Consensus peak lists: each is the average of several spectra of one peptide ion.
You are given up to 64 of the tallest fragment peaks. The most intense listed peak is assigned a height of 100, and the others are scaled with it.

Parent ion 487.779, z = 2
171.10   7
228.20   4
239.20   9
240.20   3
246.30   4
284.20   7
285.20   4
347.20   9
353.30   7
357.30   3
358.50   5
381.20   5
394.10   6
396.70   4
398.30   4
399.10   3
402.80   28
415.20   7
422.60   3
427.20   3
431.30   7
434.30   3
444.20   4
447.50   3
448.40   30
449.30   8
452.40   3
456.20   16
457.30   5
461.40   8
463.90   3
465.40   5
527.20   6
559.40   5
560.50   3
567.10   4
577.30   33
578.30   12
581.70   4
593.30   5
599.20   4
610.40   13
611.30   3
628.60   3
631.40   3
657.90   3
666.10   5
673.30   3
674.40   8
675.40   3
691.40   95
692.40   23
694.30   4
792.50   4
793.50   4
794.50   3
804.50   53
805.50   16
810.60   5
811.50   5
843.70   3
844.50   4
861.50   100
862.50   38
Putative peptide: IGLNETTVK
Assignment confidence: 99%
Molecular formula: C42H75N11O15
Theoretical neutral mass: 973.5444 Da
Explained intensity: 74%
Bonds covered: 7 of 8
Source protein: Probable glutamine--tRNA ligase (qrs1, Q9Y7Y8)
Protein positions: 15-23
Species: Schizosaccharomyces pombe
Labelled peaks: 246.30 y2; 347.20 y3; 448.40 y4; 577.30 y5; 691.40 y6; 804.50 y7; 402.80 y7^2+; 861.50 y8; 171.10 b2; 284.20 b3; 398.30 b4; 527.20 b5; 228.20 y2-H2O; 559.40 y5-H2O; 673.30 y6-H2O; 674.40 y6-NH3; 381.20 b4-NH3; 610.40 b6-H2O; 449.30 y4 iso1; 578.30 y5 iso1; 675.40 y6-NH3 iso1; 692.40 y6 iso1; 805.50 y7 iso1; 862.50 y8 iso1

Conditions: Sampled organism(s): Schizosaccharomyces pombe. Fragmentation method: CID. MS2 resolution: low (0.5 m/z tolerance).